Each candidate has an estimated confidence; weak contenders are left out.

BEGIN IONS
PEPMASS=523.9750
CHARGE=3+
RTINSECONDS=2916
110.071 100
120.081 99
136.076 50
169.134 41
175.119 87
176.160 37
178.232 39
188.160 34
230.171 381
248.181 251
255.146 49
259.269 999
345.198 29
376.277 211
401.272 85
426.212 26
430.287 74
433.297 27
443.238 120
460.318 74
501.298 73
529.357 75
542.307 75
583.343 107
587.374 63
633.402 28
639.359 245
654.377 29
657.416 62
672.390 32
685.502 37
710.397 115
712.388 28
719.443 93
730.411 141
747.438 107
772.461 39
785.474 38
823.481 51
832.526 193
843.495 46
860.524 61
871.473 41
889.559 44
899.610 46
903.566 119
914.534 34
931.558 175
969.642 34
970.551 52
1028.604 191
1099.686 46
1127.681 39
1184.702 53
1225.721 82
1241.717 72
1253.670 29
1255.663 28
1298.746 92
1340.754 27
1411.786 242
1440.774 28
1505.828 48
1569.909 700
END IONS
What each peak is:
- 120.081: imm F
- 175.119: y1
- 230.171: cleaved tag
- 255.146: y2-NH3
- 345.198: b1
- 426.212: y5-NH3
- 443.238: y5
- 501.298: b2
- 542.307: y6
- 583.343: b3-NH3
- 639.359: y7
- 710.397: y8
- 719.443: a4
- 730.411: b4-NH3
- 747.438: b4
- 823.481: y9
- 832.526: a5
- 843.495: b5-NH3
- 860.524: b5
- 903.566: a6
- 914.534: b6-NH3
- 931.558: b6
- 970.551: y10
- 1028.604: b7
- 1099.686: a8
- 1127.681: b8
- 1184.702: b9
- 1225.721: y12
- 1241.717: b10
- 1298.746: b11
- 1569.909: parent
Match: (tmt)-DRVFIAPVGGGPR
Estimated confidence: 99%
Alternatives: n/a
Precursor mass error: +2.7 ppm | Bonds covered: 12 of 12 | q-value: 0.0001 | Residues the ladder does not order: none

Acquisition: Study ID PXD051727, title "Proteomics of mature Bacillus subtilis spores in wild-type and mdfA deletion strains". The sample was obtained from Bacillus subtilis PY79. Sample conditions: strain: PY79; material: mature spores; extract: high pH reversed-phase peptide fraction; fraction: 6. Digestion: trypsin. Mass spectrometer: Orbitrap Fusion.